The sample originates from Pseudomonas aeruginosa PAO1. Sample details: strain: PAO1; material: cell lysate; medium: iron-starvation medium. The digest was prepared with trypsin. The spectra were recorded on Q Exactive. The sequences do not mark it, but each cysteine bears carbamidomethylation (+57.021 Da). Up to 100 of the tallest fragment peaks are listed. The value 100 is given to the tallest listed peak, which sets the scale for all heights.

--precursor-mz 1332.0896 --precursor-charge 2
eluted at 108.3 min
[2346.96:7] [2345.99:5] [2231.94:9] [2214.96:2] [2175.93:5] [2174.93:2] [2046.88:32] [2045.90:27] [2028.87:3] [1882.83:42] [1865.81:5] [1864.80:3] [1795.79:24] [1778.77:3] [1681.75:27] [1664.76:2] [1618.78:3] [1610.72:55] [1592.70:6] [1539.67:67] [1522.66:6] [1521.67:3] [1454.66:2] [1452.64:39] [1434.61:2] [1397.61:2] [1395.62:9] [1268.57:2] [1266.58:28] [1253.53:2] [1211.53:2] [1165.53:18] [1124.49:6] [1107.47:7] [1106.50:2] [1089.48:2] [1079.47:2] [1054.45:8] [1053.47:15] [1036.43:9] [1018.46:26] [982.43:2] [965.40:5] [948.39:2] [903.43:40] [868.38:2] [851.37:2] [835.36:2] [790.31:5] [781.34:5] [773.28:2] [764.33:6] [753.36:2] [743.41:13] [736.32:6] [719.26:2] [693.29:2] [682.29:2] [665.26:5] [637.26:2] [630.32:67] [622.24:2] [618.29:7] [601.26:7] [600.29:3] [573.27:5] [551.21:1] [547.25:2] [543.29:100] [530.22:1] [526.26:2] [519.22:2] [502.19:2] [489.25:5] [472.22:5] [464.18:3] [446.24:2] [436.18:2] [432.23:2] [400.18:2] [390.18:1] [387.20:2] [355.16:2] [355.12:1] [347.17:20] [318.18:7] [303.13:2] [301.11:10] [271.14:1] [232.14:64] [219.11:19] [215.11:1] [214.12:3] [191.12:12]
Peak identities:
y2 +GR: 232.14
y3 +D: 347.17
y4 +V: 446.24
y5 +P: 543.29
y6 +S: 630.32
y7 +L: 743.41
y8 +C: 903.43
y9 +D: 1018.46
y10 +F: 1165.53
y11 +T: 1266.58
y12 +E: 1395.62
y13 +G: 1452.64
y14 +S: 1539.67
y15 +A: 1610.72
y16 +A: 1681.75
y17 +N: 1795.79
y18 +S: 1882.83
y19 +Y: 2045.90
y20 +E: 2174.93
y21 +G: 2231.94
y22 +N: 2345.99
b2 +AF: 219.11
b3 +V: 318.18
b4 +N: 432.23
b5 +G: 489.25
b6 +E: 618.29
b7 +Y: 781.34
b8 +S: 868.38
b9 +N: 982.43
b10 +A: 1053.47
b11 +A: 1124.49
b12 +S: 1211.53
b13 +G: 1268.57
y2-NH3: 215.11
y5-NH3: 526.26
y14-H2O: 1521.67
y14-NH3: 1522.66
y15-H2O: 1592.70
y17-NH3: 1778.77
y18-H2O: 1864.80
y18-NH3: 1865.81
y19-NH3: 2028.87
b5-NH3: 472.22
b6-H2O: 600.29
b6-NH3: 601.26
b7-NH3: 764.33
b9-NH3: 965.40
b10-NH3: 1036.43
b11-H2O: 1106.50
b11-NH3: 1107.47
a2: 191.12
a7: 753.36
int VN: 214.12
int VNG: 271.14
int NGE: 301.11
int VNGE: 400.18
int YSNA: 436.18
int NGEY: 464.18
y20 iso1: 2175.93
Assignment: AFVNGEYSNAASGETFDCLSPVDGR - firm, 99%
Molecular formula: C113H167N31O42S
Theoretical neutral mass: 2662.1606 Da
Error: +1.5 ppm
Intensity explained: 88%
Order not fixed by the main ion series: A1-F2, G24-R25